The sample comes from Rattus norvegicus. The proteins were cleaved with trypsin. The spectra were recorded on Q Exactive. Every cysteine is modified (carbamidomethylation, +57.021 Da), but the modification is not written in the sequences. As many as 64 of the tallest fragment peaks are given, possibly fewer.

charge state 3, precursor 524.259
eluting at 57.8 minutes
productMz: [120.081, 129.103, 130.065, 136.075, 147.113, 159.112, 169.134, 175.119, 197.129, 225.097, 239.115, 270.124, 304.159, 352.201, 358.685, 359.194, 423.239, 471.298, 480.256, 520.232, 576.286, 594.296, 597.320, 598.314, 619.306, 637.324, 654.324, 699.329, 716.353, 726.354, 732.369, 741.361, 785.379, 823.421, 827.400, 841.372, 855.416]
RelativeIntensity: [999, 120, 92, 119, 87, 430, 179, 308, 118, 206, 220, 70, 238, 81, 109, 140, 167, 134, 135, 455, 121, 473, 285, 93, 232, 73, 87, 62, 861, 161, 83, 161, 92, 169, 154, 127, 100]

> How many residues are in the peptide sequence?
The peptide is 14 residues long.

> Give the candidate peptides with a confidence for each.
HTLAGNFNPVSEER (0.99)

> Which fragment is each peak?
175.119 -> y1, 304.159 -> y2, 520.232 -> y4, 619.306 -> y5, 716.353 -> y6, 358.685 -> y6^2, 239.115 -> b2, 352.201 -> b3, 423.239 -> b4, 480.256 -> b5, 594.296 -> b6, 741.361 -> b7, 855.416 -> b8, 699.329 -> y6-17, 576.286 -> b6-18, 169.134 -> int. PV-28, 197.129 -> int. PV, 120.081 -> immonium F

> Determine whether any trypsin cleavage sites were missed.
It has none.

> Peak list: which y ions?
y1, y2, y4, y5 and y6.